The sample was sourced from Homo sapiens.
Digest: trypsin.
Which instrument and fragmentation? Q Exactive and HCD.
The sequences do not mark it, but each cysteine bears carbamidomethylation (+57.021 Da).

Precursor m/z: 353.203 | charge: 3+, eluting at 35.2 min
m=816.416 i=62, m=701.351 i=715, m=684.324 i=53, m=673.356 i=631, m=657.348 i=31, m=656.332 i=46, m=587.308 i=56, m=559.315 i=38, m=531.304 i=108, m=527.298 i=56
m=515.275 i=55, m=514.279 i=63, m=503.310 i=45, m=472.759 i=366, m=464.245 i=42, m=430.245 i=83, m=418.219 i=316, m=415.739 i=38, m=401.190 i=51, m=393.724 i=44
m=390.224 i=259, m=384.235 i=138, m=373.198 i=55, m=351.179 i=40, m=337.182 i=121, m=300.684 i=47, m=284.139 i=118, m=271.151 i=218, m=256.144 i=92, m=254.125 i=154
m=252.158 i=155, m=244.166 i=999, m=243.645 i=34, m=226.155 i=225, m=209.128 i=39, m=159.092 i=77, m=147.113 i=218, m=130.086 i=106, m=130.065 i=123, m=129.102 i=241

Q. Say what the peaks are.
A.
147.113 y1 +K
244.166 y2 +P
430.245 y3 +W
527.298 y4 +P
415.739 y6(2+) +RF
472.759 y7(2+) +N
384.235 b3 +INR
531.304 b4 +F
129.102 y1-H2O
130.086 y1-NH3
226.155 y2-H2O
464.245 y7-NH3(2+)
514.279 b4-NH3
503.310 a4
418.219 internal NRF
515.275 internal NRFP
587.308 internal RFPW
159.092 immonium W

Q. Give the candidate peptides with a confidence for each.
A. INRFPWPK (confident)

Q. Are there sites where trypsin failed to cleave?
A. 1 altogether: after R3.

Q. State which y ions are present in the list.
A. y1, y2, y3, y4, y6 and y7.